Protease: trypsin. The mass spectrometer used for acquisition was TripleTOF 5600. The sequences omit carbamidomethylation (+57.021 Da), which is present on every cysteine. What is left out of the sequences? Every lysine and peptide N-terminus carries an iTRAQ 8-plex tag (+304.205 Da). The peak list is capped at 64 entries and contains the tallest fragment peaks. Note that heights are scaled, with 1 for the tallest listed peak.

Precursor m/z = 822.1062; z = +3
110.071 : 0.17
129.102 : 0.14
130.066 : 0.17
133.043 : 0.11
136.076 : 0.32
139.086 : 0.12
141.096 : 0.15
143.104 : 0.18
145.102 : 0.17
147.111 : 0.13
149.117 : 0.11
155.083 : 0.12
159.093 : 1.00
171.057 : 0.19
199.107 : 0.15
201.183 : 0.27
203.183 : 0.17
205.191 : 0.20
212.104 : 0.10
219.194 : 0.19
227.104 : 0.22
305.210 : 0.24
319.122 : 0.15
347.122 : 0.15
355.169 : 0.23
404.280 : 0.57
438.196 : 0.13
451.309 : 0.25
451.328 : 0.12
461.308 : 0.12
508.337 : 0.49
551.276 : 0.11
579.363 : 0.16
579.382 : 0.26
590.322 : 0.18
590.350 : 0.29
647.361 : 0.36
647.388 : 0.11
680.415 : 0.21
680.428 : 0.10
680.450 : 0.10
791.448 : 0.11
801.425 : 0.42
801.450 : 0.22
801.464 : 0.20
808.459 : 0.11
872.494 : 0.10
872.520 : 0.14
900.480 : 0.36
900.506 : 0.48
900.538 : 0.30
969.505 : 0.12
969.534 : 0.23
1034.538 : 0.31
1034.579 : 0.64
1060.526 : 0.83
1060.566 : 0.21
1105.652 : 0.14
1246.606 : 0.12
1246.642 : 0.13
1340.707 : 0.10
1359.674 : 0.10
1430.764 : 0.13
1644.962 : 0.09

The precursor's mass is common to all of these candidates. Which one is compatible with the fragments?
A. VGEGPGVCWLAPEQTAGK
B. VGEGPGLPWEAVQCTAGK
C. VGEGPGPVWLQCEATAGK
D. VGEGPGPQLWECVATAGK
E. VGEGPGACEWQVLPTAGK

Candidate A.

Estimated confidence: 99%
Identified fragments:
imm(C(cam)): 133.043
internal GP: 155.083
imm(W): 159.093
internal PE-CO: 199.107
internal GPG: 212.104
internal PE: 227.104
b1: 404.280
b2: 461.308
y2: 508.337
y3: 579.382
b3: 590.350
b4: 647.361
y4: 680.428
y5-NH3: 791.448
b6: 801.450
a7: 872.520
y14-H2O 2+: 900.480
b7: 900.506
y7: 1034.579
b8: 1060.526
b9: 1246.606
b11: 1430.764